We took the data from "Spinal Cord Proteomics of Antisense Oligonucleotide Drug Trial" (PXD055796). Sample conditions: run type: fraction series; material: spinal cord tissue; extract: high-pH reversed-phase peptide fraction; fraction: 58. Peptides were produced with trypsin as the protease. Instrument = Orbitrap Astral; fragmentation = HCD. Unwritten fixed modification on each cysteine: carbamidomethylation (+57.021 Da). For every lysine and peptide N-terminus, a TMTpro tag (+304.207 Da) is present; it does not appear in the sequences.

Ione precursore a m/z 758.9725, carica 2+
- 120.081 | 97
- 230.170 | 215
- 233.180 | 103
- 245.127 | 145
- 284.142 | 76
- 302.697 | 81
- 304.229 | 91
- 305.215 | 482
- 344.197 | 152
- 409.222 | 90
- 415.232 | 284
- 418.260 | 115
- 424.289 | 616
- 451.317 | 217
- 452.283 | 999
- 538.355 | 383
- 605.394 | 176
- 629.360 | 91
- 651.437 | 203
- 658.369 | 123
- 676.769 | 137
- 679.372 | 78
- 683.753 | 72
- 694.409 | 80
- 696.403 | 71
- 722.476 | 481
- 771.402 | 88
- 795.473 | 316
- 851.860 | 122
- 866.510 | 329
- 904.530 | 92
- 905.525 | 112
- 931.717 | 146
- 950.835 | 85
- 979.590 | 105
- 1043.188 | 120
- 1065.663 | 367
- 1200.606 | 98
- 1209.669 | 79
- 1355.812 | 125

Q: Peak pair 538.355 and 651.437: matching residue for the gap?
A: The spacing comes out at 113.082. That corresponds to leucine or isoleucine (L/I), residue mass 113.084.

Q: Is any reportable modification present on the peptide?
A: No.

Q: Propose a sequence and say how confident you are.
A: FPFVALSK
Certainty: 99%

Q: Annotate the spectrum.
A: 120.081 -> imm(F); 245.127 -> int. PF; 305.215 -> whole tag; 344.197 -> int. PFV; 415.232 -> int. PFVA; 424.289 -> a1; 451.317 -> y1; 452.283 -> b1; 538.355 -> y2; 651.437 -> y3; 696.403 -> b3; 722.476 -> y4; 795.473 -> b4; 866.510 -> b5; 979.590 -> b6; 1065.663 -> y7

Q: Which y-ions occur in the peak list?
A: y1, y2, y3, y4 and y7.

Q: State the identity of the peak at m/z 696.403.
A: That's b3 at m/z 696.403, in other words the first 3 residues (FPF), charge 1+.

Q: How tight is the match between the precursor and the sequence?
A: m/z calculated: 758.9728. Resulting error: -0.4 ppm.

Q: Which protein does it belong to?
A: Alkaline phosphatase, tissue-nonspecific isozyme (ALPL, P05186), residues 92 to 99.